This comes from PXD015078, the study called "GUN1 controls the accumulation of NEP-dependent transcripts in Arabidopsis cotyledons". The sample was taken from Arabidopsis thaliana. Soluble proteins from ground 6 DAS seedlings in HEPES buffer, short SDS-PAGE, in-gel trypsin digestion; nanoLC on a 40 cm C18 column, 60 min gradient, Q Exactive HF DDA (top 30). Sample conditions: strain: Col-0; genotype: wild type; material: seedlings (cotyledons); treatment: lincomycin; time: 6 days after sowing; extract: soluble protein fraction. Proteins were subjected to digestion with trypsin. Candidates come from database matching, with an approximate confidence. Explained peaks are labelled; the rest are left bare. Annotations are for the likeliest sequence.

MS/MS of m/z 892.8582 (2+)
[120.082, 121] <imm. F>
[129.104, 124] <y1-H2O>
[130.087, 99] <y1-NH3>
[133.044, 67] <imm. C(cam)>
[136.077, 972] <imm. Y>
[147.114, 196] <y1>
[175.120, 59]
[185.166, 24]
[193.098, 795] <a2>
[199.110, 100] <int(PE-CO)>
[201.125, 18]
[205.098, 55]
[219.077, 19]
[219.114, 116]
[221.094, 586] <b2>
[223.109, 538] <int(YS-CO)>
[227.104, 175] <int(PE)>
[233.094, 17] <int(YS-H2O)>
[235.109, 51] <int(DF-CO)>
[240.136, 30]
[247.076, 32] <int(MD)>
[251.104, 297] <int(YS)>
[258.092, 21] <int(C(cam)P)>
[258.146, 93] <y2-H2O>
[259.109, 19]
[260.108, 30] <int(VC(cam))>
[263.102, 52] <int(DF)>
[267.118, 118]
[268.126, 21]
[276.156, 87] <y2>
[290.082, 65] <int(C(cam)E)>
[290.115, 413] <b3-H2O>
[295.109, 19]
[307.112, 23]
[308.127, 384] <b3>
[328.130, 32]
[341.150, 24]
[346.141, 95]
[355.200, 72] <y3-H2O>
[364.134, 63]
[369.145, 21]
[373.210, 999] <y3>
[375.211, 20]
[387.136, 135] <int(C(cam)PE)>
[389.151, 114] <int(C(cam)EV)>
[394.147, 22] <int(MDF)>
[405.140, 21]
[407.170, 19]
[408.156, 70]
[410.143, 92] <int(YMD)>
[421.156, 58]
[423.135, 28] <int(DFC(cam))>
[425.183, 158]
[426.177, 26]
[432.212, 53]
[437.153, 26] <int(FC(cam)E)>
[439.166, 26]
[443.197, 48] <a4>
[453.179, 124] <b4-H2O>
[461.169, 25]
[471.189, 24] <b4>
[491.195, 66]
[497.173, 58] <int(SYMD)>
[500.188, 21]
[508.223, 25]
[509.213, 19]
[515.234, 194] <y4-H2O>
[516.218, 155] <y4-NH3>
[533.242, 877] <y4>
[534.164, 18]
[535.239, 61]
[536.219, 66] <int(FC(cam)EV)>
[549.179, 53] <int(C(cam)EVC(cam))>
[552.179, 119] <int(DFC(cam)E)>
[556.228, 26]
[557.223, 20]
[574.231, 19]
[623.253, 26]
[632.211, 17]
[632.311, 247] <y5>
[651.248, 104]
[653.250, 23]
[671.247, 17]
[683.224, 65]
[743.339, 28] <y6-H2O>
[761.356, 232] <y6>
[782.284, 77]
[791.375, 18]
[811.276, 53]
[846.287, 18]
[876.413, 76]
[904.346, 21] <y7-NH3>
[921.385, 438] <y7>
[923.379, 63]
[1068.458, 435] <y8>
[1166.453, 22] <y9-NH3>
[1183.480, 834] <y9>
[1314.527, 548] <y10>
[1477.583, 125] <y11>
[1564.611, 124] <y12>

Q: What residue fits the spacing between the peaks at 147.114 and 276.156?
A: Between the peaks lies a gap of 129.042, matching glutamate (E), for which the residue mass is 129.043.

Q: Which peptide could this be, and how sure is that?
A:
1. GYSYMDFC(cam)EVC(cam)PEK (prob. 99%)

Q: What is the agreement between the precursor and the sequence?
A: Referenced to the computed m/z of 892.8519, the error is +7.1 ppm.

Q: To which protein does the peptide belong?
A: Acireductone dioxygenase 2 (ARD2, Q8GXE2), residues 71 to 84 (other genes whose proteins hold it: 7).